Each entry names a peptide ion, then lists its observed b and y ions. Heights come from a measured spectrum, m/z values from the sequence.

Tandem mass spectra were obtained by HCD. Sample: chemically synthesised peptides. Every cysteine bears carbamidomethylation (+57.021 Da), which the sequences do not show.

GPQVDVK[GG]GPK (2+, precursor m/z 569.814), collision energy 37
757.420 / 999 (y6) | 856.489 / 919 (y7) | 301.187 / 749 (y3) | 543.325 / 619 (y4) | 642.393 / 500 (y5) |
155.081 / 450 (b2) | 984.547 / 370 (y8) | 147.113 / 310 (y1) | 283.140 / 300 (b3) | 244.166 / 230 (y2) |
541.304 / 160 (y9 2+) | 382.208 / 110 (b4) | 596.304 / 80 (b6)

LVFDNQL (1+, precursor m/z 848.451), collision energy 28
213.160 / 999 (b2) | 589.298 / 780 (b5) | 717.357 / 718 (b6) | 636.299 / 572 (y5) | 260.160 / 531 (y2) |
374.203 / 479 (y3) | 475.255 / 458 (b4) | 360.228 / 250 (b3) | 489.230 / 156 (y4) | 735.367 / 73 (y6) |
132.102 / 10 (y1)

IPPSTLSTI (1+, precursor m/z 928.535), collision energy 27
815.451 / 999 (y8) | 609.361 / 280 (b6) | 496.277 / 190 (b5) | 211.144 / 160 (b2) | 797.440 / 160 (b8) |
718.398 / 130 (y7) | 696.393 / 100 (b7) | 395.229 / 30 (b4) | 308.197 / 20 (b3)

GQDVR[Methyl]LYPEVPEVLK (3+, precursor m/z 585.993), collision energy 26
586.309 / 999 (b10 2+) | 910.524 / 749 (y8) | 455.766 / 629 (y8 2+) | 785.946 / 500 (y13 2+) | 846.447 / 390 (b7) |
683.383 / 180 (b6) | 684.429 / 150 (y6) | 423.727 / 120 (b7 2+) | 813.472 / 110 (y7) | 186.087 / 100 (b2) |
728.432 / 100 (y12 2+) | 1072.542 / 100 (b9) | 536.775 / 80 (b9 2+) | 570.299 / 80 (b5) | 472.253 / 70 (b8 2+) |
293.184 / 60 (y5 2+) | 537.297 / 60 (y9 2+) | 678.898 / 50 (y11 2+) | 285.653 / 20 (b5 2+) | 301.114 / 20 (b3) |
342.195 / 20 (b6 2+) | 1073.588 / 20 (y9) | 1171.611 / 20 (b10) | 147.113 / 10 (y1)